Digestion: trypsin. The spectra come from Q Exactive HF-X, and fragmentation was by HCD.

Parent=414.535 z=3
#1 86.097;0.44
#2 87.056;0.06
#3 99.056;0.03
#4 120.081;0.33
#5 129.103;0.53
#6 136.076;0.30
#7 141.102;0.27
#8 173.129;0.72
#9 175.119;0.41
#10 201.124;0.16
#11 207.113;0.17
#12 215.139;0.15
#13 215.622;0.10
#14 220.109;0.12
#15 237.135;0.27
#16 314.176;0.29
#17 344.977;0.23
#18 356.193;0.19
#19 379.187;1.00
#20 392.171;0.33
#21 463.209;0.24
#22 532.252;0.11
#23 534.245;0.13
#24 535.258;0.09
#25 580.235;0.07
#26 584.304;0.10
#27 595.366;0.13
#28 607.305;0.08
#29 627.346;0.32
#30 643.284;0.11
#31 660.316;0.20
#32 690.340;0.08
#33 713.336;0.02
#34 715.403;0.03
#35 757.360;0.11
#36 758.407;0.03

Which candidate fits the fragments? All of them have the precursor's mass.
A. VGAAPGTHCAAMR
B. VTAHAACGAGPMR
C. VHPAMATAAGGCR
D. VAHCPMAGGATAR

Which one? C, VHPAMATAAGGCR.

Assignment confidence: firm, 99%
Fragment matches: 175.119 y1+ +R, 392.171 y4+ +GGC, 463.209 y5+ +A, 534.245 y6+ +A, 237.135 b2+ +VH, 607.305 b6+, 690.340 b7-H2O+